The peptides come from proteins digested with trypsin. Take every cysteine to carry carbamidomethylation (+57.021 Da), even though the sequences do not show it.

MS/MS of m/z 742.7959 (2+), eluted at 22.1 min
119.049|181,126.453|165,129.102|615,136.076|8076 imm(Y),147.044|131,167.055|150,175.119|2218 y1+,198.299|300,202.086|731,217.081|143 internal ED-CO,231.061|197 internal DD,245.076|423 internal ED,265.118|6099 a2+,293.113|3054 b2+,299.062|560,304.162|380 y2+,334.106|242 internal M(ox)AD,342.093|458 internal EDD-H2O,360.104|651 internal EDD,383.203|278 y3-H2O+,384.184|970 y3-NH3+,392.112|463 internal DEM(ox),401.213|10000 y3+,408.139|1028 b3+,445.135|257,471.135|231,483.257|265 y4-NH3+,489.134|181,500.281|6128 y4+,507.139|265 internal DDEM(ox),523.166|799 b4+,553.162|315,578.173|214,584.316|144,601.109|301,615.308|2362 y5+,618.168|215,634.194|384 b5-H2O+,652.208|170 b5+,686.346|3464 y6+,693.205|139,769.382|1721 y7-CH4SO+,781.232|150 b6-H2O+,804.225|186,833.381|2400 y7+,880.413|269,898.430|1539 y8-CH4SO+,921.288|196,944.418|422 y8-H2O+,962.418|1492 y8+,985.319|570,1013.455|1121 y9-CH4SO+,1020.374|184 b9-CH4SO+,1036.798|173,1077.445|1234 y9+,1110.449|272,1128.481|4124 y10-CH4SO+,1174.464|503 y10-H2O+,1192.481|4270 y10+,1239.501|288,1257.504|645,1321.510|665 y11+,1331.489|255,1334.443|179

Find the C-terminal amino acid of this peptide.
Arginine, R.

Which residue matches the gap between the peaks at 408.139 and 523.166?
Difference 115.027, in line with aspartate (D) (residue mass 115.027).

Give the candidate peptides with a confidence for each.
1) YEDDEM(ox)ADVPER: 0.99

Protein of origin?
non-specific serine/threonine protein kinase (SMACR_02921, A0A8S8ZXD3), residues 652 to 663.

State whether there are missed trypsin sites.
No.

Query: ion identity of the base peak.
That's y3+ at m/z 401.213, in other words the last 3 residues (PER), charge 1+.